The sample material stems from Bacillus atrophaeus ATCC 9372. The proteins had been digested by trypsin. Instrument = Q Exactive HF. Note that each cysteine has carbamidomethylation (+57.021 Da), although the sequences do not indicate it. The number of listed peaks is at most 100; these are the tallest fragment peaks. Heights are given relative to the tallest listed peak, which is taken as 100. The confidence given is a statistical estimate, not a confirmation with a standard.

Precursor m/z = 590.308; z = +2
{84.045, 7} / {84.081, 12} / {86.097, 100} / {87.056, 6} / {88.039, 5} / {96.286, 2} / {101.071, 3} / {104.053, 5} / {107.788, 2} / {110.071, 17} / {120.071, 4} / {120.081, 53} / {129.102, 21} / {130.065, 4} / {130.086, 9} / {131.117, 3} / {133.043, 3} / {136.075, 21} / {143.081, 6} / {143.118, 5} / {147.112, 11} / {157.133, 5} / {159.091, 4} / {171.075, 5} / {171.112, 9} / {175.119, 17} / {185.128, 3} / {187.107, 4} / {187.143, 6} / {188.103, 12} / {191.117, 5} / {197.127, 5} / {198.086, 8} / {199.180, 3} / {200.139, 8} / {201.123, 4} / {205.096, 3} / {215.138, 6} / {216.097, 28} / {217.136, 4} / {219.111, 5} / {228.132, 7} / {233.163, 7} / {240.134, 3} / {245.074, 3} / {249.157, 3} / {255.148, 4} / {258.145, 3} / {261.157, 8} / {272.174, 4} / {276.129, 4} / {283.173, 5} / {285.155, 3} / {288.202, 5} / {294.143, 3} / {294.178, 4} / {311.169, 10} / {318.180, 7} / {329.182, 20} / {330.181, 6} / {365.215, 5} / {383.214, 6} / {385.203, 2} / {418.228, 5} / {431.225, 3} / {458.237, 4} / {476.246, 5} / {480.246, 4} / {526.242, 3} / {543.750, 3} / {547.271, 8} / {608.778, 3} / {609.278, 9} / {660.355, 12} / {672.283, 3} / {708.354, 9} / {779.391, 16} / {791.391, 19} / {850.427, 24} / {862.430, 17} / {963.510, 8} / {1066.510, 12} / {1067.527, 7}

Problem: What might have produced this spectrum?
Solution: IGFAMIEAAEK
Certainty: almost certain

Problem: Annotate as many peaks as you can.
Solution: 84.05 -> Imm-E-H2O; 84.08 -> Imm-K-NH3; 86.10 -> Imm-L/I; 104.05 -> Imm-M; 120.08 -> Imm-F; 129.10 -> y1-H2O; 130.09 -> y1-NH3; 143.12 -> a2; 147.11 -> y1; 171.11 -> b2; 258.15 -> y2-H2O; 318.18 -> b3; 329.18 -> y3-H2O; 418.23 -> y4; 547.27 -> y5; 660.36 -> y6; 791.39 -> y7; 862.43 -> y8; 1066.51 -> y10
Likely interfering peptide: NTLAAVEDAFK, charge 2, m/z 589.81; its peaks: 216.10 -> b2; 294.18 -> y2; 365.22 -> y3; 480.25 -> y4; 708.35 -> y6; 779.39 -> y7; 850.43 -> y8; 963.51 -> y9